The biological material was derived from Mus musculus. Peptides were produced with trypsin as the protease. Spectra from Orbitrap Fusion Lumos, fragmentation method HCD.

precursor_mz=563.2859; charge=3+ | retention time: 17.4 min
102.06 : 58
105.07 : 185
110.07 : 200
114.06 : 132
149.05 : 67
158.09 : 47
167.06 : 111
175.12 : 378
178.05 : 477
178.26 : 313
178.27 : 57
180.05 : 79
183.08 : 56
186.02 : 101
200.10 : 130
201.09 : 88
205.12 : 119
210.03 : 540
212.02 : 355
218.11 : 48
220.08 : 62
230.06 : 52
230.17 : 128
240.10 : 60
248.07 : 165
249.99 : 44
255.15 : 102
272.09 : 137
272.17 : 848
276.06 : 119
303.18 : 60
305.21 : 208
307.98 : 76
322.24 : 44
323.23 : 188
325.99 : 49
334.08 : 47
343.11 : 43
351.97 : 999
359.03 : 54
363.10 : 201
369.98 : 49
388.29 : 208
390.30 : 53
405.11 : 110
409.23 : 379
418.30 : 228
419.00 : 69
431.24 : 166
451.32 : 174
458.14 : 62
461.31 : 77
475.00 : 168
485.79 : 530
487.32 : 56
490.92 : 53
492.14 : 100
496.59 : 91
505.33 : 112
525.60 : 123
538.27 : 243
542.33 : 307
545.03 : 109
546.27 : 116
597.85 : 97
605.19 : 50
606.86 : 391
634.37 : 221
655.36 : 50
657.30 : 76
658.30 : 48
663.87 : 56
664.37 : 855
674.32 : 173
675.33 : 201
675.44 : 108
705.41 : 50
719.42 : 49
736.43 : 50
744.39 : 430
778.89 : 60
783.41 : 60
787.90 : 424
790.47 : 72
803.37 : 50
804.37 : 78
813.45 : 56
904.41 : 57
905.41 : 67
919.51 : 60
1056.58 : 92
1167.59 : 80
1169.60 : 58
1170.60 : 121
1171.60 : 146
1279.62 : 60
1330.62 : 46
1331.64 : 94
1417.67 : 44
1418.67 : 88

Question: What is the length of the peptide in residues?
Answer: Length: 11 residues.

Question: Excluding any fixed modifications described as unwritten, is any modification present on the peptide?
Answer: Yes. Present: acetylation on the N-terminus, carbamidomethylation on C3 and a TMTpro tag on K7.

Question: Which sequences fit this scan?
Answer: [+42.0106]-ASC[+57.0215]DEIK[+304.2071]EHPR (confident)

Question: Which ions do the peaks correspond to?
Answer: 102.06 = Imm-E; 110.07 = Imm-H; 114.06 = b1; 158.09 = y1-NH3; 175.12 = y1; 183.08 = b2-H2O; 201.09 = b2; 205.12 = y3++; 255.15 = y2-NH3; 272.17 = y2; 305.21 = cleaved tag; 343.11 = b3-H2O; 363.10 = int SC[+57.0215]D; 405.11 = int C[+57.0215]DE; 409.23 = y3; 458.14 = b4-H2O; 485.79 = y5++; 492.14 = int SC[+57.0215]DE; 496.59 = y9+++; 525.60 = y10+++; 538.27 = y4; 542.33 = y6++; 597.85 = y7-H2O++; 605.19 = b5; 606.86 = y7++; 655.36 = y8-H2O++; 664.37 = y8++; 675.44 = int EIK[+304.2071]; 744.39 = y9++; 778.89 = y10-H2O++; 787.90 = y10++; 790.47 = int DEIK[+304.2071]; 1279.62 = b8
Another precursor seems to contribute: [+304.2071]-LSEM[+15.9949]TEQDQQR [z=3] - 303.18 = y2; 431.24 = y3; 505.33 = b2; 546.27 = y4; 634.37 = b3; 674.32 = y5; 803.37 = y6; 904.41 = y7